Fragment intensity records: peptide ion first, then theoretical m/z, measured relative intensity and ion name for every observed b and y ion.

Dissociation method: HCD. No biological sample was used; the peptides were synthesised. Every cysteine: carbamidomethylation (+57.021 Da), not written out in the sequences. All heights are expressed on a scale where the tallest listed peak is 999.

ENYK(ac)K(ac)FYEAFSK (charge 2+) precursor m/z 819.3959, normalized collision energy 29
147.113 90 y1
234.145 360 y2
244.093 260 b2
381.213 260 y3
407.156 80 b3
452.250 360 y4
531.269 30 y8++
577.262 70 b4
581.293 300 y5
616.322 240 y9++
629.293 20 b9++
697.853 220 y10++
744.356 480 y6
747.367 60 b5
891.425 979 y7
894.436 30 b6
1061.530 999 y8
1231.636 300 y9
1257.579 10 b9
1394.699 120 y10

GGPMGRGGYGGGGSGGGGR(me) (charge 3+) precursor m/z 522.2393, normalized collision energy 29
115.050 56 b2
189.135 11 y1
209.114 22 y5++
212.103 168 b3
252.630 79 y6++
281.141 22 y7++
303.178 56 y3
360.199 180 y4
366.673 11 y10++
417.220 460 y5
445.701 45 b10++
474.211 56 b11++
502.722 45 b12++
504.252 202 y6
531.233 34 b13++
556.266 34 b6
561.274 168 y7
574.749 11 b14++
583.276 34 y14++
611.787 999 y15++
613.287 22 b7
618.295 123 y8
670.309 56 b8
675.317 101 y9
677.307 617 y16++
725.834 247 y17++
732.338 123 y10
833.372 146 b9
890.394 112 b10
947.415 101 b11
1004.437 56 b12
1061.458 45 b13

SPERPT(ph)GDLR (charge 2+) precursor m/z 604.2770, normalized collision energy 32
175.119 60 y1
185.092 20 b2
288.203 999 y2
314.135 10 b3
447.713 10 y7++
460.251 110 y4
470.236 90 b4
512.235 10 y8++
560.761 20 y9++
738.318 10 y6
920.351 220 b8
1033.435 20 b9

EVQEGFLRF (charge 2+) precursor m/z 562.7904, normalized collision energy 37
166.086 90 y1
229.118 70 b2
291.674 10 y4++
322.187 240 y2
357.177 60 b3
435.271 360 y3
582.340 140 y4
639.361 999 y5
768.404 759 y6
896.462 639 y7
995.531 30 y8